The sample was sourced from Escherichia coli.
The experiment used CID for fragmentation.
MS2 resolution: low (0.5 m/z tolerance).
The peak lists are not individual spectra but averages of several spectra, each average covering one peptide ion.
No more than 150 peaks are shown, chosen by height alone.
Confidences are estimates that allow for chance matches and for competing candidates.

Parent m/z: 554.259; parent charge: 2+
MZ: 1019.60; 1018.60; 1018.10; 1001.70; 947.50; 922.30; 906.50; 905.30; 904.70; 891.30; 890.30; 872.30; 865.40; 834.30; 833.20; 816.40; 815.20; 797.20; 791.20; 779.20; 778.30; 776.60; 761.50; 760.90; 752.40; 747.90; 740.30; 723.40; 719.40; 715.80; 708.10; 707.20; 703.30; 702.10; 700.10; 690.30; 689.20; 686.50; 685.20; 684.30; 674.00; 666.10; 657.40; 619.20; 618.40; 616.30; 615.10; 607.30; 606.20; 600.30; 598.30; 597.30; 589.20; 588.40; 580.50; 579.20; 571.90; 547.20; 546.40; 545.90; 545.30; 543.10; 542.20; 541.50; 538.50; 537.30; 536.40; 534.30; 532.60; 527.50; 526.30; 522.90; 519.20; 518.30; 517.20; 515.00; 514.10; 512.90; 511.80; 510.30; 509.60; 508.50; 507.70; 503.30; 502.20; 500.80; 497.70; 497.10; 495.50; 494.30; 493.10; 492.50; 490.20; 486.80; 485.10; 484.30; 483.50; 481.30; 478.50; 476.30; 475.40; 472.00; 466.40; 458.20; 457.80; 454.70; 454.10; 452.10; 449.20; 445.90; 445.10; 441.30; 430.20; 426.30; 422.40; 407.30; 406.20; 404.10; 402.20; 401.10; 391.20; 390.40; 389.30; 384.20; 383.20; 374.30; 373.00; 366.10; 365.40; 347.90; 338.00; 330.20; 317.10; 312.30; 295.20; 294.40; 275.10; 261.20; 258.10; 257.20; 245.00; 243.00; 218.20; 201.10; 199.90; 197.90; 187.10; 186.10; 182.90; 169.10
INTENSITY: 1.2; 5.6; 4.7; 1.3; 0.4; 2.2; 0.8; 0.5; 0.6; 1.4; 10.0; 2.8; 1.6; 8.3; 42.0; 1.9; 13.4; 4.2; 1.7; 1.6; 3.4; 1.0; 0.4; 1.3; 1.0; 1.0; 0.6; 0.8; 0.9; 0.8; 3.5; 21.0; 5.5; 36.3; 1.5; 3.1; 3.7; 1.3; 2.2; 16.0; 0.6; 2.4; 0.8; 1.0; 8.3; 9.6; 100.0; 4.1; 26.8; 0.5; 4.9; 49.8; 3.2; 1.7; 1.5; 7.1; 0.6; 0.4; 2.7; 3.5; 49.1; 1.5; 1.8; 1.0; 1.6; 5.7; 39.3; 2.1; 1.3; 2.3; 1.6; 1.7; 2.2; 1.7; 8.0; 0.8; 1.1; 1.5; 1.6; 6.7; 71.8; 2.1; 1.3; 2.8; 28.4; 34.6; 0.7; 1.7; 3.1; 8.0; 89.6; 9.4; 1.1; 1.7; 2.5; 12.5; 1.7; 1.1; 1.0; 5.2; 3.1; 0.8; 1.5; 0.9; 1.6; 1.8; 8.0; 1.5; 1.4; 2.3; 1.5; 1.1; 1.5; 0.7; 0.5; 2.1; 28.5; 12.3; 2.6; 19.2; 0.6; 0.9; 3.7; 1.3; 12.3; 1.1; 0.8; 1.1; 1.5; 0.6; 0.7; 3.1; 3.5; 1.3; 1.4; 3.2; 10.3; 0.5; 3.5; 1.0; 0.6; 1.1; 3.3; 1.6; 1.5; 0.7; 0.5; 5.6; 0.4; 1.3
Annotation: 615.10: b8, 493.10: y5, 597.30: b8-H2O, 545.30: prec-H2O^2, 833.20: b10, 702.10: b9, 406.20: y4, 502.20: b7, 606.20: y6, 707.20: y7, 401.10: b6, 684.30: b9-H2O, 815.20: b10-H2O, 484.30: b7-H2O, 383.20: b6-H2O, 275.10: y3, 890.30: b11, 834.30: b10 13C, 494.30: y5 13C, 186.10: b3, 598.30: b8-H2O 13C, 607.30: y6 13C, 689.20: y7-H2O, 258.10: y3-NH3, 708.10: y7 13C, 778.30: y8, 218.20: y2, 589.20: y6-NH3, 330.20: b5, 872.30: b11-H2O, 503.30: b7 13C, 402.20: b6 13C, 485.10: b7-H2O 13C, 685.20: b9-H2O 13C, 922.30: y10, 407.30: y4 13C, 779.20: y8 13C, 891.30: b11 13C, 384.20: b6-H2O 13C
Suggested sequence: AGGGSATLSMGQA
Probability correct: 99%
Monoisotopic mass: 1106.5026 Da